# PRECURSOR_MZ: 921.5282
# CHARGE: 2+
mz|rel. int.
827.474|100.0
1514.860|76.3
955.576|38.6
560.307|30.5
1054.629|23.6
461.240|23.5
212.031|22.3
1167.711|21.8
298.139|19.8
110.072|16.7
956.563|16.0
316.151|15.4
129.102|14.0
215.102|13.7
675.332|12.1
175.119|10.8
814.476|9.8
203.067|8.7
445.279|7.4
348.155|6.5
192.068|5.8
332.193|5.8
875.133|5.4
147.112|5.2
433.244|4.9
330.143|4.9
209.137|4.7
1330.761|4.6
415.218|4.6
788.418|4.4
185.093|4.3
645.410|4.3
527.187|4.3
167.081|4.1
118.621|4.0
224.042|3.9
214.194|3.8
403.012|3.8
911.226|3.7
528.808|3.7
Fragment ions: y1 +R at 175.119 | y8 at 827.474 | y9 +K at 955.576 | y10 +V at 1054.629 | y11 +L at 1167.711 | y12 +Y at 1330.761 | y14 +PS at 1514.860 | y15++ +I at 814.476 | b2 +VD at 215.102 | b6 at 675.332 | b7 +L at 788.418 | int(PS-H2O) at 167.081 | int(PS) at 185.093 | int(PSY-H2O) at 330.143 | int(PSY) at 348.155 | int(IPSY) at 461.240 | int(PSYLV) at 560.307
Peptide call: VDIPSYLVKPGQTIGVR
Assignment confidence: near certain, 99%
Modified residues: none | Matched intensity: 67% | Cleavages seen: 8 of 16 | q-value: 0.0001 | Residues whose order the peaks leave open: V1-D2, P4-S5, P10-V16

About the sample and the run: Origin (species): Bacillus subtilis subsp. subtilis str. 168. Experimental condition: strain: 168. Proteins were subjected to digestion with trypsin. MS instrument: Q Exactive.